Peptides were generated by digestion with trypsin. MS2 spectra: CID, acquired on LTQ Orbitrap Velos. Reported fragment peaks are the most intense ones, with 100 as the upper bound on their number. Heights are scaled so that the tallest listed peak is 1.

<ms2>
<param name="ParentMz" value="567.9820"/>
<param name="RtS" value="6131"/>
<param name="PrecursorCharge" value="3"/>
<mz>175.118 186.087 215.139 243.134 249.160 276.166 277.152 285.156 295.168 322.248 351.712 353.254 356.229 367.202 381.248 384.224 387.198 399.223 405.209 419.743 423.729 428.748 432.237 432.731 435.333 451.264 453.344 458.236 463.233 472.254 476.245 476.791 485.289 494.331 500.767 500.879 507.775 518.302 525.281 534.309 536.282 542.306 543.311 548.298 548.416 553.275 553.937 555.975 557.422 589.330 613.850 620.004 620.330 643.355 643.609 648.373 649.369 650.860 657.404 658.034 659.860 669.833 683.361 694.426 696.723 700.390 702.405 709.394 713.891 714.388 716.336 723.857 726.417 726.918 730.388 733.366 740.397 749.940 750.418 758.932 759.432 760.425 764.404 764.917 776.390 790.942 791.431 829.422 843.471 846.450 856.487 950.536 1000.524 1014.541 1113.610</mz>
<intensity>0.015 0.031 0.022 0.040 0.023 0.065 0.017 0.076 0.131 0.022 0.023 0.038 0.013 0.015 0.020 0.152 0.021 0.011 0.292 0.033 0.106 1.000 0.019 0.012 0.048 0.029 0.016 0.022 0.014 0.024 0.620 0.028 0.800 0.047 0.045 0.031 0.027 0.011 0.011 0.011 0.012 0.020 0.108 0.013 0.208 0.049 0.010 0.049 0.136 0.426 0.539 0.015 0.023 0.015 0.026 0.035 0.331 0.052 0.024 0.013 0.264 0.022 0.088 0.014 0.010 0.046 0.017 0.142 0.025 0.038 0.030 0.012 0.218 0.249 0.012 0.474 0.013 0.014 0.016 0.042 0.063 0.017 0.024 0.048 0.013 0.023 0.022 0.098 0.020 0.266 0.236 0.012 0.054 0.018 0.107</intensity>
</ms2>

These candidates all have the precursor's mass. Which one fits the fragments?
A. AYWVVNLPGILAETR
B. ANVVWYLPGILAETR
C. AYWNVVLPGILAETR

B
Ion types: b and y; matched: 17 for A, 21 for B and 16 for C.

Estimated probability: 0.99
Explained peaks: y1 175.12, y2 276.17, y3 405.21, y4 476.25, y5 589.33, y5++ 295.17, y6++ 351.71, y7 759.43, y8 856.49, y8++ 428.75, y9++ 485.29, y11++ 659.86, y12++ 709.39, y13++ 758.93, b2 186.09, b3 285.16, b4 384.22, b6 733.37, b7 846.45, b9 1000.52, b10 1113.61, y3-H2O 387.20, y4-H2O 458.24, y8-H2O++ 419.74, y11-H2O++ 650.86, y12-H2O++ 700.39, y13-NH3++ 750.42, b5-NH3 553.28, b6-NH3 716.34, b7-NH3 829.42, a4 356.23, int. YL-CO 249.16, int. YL 277.15, int. LPGI 381.25, int. WYL 463.23